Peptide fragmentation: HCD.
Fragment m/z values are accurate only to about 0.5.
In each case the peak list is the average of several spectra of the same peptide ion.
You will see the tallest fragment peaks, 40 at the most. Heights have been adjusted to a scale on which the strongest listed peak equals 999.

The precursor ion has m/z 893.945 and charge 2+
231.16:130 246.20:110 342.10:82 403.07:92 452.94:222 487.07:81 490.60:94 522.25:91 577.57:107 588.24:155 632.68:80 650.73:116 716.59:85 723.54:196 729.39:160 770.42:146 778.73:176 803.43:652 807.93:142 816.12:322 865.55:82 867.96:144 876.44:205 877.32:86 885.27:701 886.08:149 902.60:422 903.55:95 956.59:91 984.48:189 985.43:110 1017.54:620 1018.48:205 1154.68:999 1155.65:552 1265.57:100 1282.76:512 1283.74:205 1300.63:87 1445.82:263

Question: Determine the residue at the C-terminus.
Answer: Residue: arginine (R).

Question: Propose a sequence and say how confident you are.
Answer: GVGQYQHDVSQTQLAR 0.99

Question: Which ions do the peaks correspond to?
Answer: 246.20: y_2 | 342.10: b_4 | 487.07: y_4 or b_5-H2O | 588.24: y_5 | 632.68: y_11-H2O(2+) | 716.59: y_6 | 723.54: y_12(2+) | 770.42: b_7 | 803.43: y_7 | 816.12: y_14(2+) | 865.55: y_15(2+) | 885.27: precursor-H2O(2+) | 902.60: y_8 | 903.55: y_8+i | 956.59: a_9 | 984.48: b_9 | 985.43: b_9+i | 1017.54: y_9 | 1018.48: y_9+i | 1154.68: y_10 | 1155.65: y_10+i | 1265.57: y_11-NH3 | 1282.76: y_11 | 1283.74: y_11+i | 1300.63: b_12 | 1445.82: y_12

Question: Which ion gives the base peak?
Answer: What appears at m/z 1154.68 is y_10, namely the last 10 residues (HDVSQTQLAR), charge 1+.